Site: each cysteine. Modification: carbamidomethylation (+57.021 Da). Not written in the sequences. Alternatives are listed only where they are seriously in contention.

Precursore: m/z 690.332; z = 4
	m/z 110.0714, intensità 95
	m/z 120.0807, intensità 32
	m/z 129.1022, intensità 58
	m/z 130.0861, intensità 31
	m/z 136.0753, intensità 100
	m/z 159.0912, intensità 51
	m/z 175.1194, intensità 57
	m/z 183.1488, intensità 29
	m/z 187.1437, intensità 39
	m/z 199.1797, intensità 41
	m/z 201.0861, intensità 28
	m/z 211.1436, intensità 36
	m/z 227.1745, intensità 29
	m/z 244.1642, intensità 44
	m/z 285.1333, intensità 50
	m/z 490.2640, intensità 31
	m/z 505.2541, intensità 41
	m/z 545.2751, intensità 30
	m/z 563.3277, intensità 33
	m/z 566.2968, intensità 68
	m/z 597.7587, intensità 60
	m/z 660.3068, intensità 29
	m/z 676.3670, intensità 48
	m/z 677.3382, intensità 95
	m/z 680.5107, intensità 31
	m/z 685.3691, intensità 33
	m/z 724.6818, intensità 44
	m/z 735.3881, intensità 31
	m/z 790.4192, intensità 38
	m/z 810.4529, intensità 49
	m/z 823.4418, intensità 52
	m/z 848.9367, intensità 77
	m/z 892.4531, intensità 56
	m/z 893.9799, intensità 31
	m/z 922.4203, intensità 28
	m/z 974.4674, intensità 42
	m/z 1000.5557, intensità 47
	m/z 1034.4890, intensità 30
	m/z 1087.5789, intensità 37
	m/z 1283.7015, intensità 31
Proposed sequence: LMGDAVSDWSPMHEAAIHGHQLSLR 90%
Calculated monoisotopic mass: 2757.3115 Da
Explained intensity: 31%
Backbone bonds with an ion: 6 of 24
Source protein: Ankyrin repeat and SOCS box protein 9 (ASB9, Q96DX5)
Taxon: Homo sapiens
Ion assignments:
ion	m/z
y1	175.1194
y7	810.4529
y13 3+	490.2640
y15 2+	848.9367
y15 3+	566.2968
y16 2+	892.4531
y19 3+	724.6818
y18-NH3 2+	1034.4890
imm. H	110.0714
imm. W	159.0912

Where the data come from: Source species: Homo sapiens. Note that fragmentation was by HCD.